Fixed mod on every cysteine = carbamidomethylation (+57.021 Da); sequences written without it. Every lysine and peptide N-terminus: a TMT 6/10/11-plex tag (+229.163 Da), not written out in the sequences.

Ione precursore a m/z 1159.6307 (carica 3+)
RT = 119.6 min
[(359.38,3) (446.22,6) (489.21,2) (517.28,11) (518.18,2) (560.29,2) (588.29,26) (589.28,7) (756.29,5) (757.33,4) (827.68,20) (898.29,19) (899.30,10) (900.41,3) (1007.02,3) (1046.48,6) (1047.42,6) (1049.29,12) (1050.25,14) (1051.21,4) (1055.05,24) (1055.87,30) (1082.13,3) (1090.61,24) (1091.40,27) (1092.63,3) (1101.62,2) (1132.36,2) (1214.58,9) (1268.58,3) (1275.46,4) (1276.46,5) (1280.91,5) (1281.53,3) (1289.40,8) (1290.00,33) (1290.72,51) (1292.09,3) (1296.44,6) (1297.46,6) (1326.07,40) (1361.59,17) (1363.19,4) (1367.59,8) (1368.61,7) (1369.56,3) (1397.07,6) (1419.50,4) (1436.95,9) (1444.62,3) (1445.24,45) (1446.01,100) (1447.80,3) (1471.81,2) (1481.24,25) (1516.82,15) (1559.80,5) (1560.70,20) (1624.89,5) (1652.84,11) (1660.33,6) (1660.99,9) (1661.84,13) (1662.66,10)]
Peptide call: ESAAPAAAPTAEAPPPSVVTRPEPQ(deam)ALPSPAIR (0.25) / ESAAPAAAPTAEAPPPSVVTRPEPQALPSPAIR as its M+1 isotope (0.15)
Deamidation and a 13C precursor both add about 1 Da.
Observed mass: 3475.870 Da
Fragment ions (first sequence): {"b2+": 446.22, "a3+": 489.21, "b3+": 517.28, "b3+ isotope": 518.18, "a4+": 560.29, "b4+": 588.29, "b4+ isotope": 589.28, "b6+": 756.29, "b8+": 898.29, "b8+ isotope": 899.30, "y19++": 1007.02, "y20++": 1055.87, "y21-H2O++": 1082.13, "y21++": 1091.40, "b23++": 1214.58, "y25++": 1290.00, "b12+": 1296.44, "b12+ isotope": 1297.46, "y26++": 1326.07, "y27++": 1361.59, "b13+": 1367.59, "b13+ isotope": 1368.61, "y28++": 1397.07, "b27++": 1419.50, "y29++": 1445.24, "y30-H2O++": 1471.81, "y30++": 1481.24}

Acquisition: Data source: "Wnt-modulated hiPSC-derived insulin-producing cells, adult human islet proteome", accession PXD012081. Species sampled: Homo sapiens. The sample: run type: fraction series; material: hiPSC-derived pancreatic endocrine cells and adult pancreatic islets (mixed in TMT pool); extract: basic pH reversed-phase peptide fraction. enzyme=trypsin. The measurements used Orbitrap Fusion as the mass spectrometer and CID for fragmentation. Fragment masses are of low resolution, good to about 0.5 m/z.